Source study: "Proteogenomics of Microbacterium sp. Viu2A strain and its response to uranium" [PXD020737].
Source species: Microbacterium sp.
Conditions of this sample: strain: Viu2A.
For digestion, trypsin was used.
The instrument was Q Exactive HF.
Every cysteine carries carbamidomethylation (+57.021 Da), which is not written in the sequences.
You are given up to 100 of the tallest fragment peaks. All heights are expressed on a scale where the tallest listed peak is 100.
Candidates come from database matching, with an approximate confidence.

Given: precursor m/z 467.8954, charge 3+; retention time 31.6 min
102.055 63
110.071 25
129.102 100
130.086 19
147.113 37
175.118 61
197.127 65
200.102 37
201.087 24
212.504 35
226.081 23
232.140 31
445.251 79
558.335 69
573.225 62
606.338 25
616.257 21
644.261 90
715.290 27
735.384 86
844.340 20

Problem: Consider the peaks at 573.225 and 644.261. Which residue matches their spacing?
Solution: Here the gap is 71.036, a match for alanine (A) with its residue mass of 71.037.

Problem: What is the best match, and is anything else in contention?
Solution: RDDEGAAELNVGR (high, 99%)

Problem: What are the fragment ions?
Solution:
b6+: 644.261
y4+: 445.251
y5+: 558.335
E immonium: 102.055
b5+: 573.225
y1+: 175.118
internal-GAA: 200.102
y2+: 232.140
internal-AE: 201.087
b8+: 844.340

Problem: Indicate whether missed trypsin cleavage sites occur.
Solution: missed=1; after R1.

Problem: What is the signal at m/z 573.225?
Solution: The ion b5+ gives the peak at m/z 573.225; it corresponds to the first 5 residues (RDDEG), charge 1+.